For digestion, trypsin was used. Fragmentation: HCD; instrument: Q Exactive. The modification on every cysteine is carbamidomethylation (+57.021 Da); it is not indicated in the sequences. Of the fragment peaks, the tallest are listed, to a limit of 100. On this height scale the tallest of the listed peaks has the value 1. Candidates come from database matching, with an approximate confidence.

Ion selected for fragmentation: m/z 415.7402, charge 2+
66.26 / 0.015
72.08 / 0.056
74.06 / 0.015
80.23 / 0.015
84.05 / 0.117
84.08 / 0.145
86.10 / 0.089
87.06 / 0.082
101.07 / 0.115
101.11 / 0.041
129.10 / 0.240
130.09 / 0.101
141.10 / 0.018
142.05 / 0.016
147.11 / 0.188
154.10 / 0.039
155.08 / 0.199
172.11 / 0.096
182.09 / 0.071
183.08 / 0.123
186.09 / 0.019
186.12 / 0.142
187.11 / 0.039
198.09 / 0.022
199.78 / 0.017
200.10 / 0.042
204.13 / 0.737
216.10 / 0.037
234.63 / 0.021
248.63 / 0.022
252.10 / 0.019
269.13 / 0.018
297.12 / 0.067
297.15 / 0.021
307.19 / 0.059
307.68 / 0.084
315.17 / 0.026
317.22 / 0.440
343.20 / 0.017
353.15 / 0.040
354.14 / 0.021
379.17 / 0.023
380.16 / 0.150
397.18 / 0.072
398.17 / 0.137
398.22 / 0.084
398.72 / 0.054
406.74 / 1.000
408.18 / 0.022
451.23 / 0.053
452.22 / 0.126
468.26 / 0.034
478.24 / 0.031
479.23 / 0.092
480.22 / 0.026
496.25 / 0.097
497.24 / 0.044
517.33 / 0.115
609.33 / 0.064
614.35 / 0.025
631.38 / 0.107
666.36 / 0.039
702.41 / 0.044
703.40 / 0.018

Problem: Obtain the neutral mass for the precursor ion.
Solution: Neutral mass: 829.466 Da; formula: (m/z − 1.00728) × 2.

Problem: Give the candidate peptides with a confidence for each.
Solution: QANTVLGK, probability 0.99

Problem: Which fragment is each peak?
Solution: y1 147.11, y2 204.13, y3 317.22, y5 517.33, y6 631.38, y7 702.41, b2 200.10, y1-H2O 129.10, y1-NH3 130.09, y2-H2O 186.12, y2-NH3 187.11, y6-NH3 614.35, y6-H2O^2+ 307.19, y6-NH3^2+ 307.68, y7-NH3^2+ 343.20, b2-H2O 182.09, b2-NH3 183.08, b3-NH3 297.12, b4-H2O 397.18, b4-NH3 398.17, b5-H2O 496.25, b6-H2O 609.33, b7-H2O 666.36, a1 101.07, a2 172.11, prec-H2O^2+ 406.74, internal-AN 186.09, internal-NT-H2O 198.09, internal-NT 216.10, internal-NTV 315.17, imm V 72.08, imm T 74.06, imm Q-NH3 84.05, imm K-NH3 84.08, imm L/I 86.10, imm N 87.06, imm K 101.11

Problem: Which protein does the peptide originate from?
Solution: Deadenylation-dependent mRNA-decapping factor PAT1 (PAT1, P25644), residues 387 to 394.